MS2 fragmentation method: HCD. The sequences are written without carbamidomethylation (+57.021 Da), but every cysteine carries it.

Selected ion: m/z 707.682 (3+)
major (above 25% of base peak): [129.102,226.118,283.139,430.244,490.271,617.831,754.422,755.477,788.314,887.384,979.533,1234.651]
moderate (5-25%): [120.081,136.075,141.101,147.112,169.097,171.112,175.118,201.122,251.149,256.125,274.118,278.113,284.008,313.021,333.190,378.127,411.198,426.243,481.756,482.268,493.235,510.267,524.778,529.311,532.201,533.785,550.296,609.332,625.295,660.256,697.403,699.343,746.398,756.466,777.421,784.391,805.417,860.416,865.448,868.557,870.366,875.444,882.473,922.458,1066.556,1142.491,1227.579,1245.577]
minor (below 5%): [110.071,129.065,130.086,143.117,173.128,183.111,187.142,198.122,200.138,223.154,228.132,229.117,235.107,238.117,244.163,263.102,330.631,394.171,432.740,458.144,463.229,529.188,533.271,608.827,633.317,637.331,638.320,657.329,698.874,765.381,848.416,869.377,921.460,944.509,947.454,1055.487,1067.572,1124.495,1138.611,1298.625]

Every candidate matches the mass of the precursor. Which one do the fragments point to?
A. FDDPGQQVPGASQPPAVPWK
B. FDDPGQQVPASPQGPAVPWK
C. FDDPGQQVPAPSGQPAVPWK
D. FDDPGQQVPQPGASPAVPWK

B, which is FDDPGQQVPASPQGPAVPWK. b and y ion matches: 13 for A, 21 for B, 17 for C and 13 for D.

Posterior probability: 99%
Peak annotations: {"y3": 430.244, "b8": 887.384, "y9 2+": 490.271, "y7": 754.422, "y9": 979.533, "y12 2+": 617.831, "b7": 788.314, "y12": 1234.651, "int. PGQ": 283.139, "y1-H2O": 129.102, "int. PQ": 226.118, "int. PGQQV": 510.267, "F immonium": 120.081, "int. PQGPAV": 550.296, "int. PGQQ": 411.198, "y6": 697.403, "int. PA": 169.097, "y10": 1066.556, "b6": 660.256, "y10 2+": 533.785, "y10-H2O 2+": 524.778, "y1": 147.112, "b8-NH3": 870.366, "int. PA-CO": 141.101, "b11": 1142.491, "y4": 529.311, "y2": 333.190, "y9-NH3 2+": 481.756, "b5": 532.201, "int. AV": 171.112, "b3": 378.127, "y8": 882.473, "y8-NH3": 865.448, "int. QV": 228.132, "y1-NH3": 130.086, "int. AV-CO": 143.117, "y18-NH3 2+": 921.460, "b8-H2O": 869.377, "b10": 1055.487, "b2": 263.102, "y12-H2O 2+": 608.827, "b11-H2O": 1124.495, "int. PQ-CO": 198.122, "a2": 235.107, "int. QV-CO": 200.138}